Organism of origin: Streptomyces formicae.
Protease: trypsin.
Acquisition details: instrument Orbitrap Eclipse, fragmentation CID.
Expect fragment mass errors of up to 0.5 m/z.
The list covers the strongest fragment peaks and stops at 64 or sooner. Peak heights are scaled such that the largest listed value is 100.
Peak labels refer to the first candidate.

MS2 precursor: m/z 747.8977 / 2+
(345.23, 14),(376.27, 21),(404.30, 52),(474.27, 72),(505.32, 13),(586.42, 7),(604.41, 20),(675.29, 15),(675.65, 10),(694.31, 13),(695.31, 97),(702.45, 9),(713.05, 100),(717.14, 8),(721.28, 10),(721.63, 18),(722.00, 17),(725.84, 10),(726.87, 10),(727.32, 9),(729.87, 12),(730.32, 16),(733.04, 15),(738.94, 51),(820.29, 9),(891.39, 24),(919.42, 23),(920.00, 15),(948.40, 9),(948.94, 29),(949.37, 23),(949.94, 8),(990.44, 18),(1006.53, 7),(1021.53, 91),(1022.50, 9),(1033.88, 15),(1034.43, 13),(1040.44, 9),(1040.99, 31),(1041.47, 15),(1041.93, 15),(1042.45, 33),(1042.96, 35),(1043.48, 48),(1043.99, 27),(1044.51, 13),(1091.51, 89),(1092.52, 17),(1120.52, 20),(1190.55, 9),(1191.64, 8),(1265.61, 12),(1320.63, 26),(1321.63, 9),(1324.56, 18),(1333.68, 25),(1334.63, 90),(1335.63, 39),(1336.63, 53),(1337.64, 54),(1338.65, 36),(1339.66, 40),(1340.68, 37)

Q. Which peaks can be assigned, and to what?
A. y4 474.27; y7 820.29; y8 891.39; y9 990.44; y10 1091.51; b1 404.30; b2 505.32; b3 604.41; b4 675.29; b7 1021.53; b8 1120.52; b10 1320.63; b3-H2O 586.42; a1 376.27; parent-H2O²⁺ 738.94; b7 M+1 1022.50; y10 M+1 1092.52; b10 M+1 1321.63

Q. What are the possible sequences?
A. [TMTpro]-VTVAAC[Carbamidomethyl]DVAER
How sure: very high, 99%
Next best: -

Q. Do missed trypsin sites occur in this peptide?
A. No site was missed.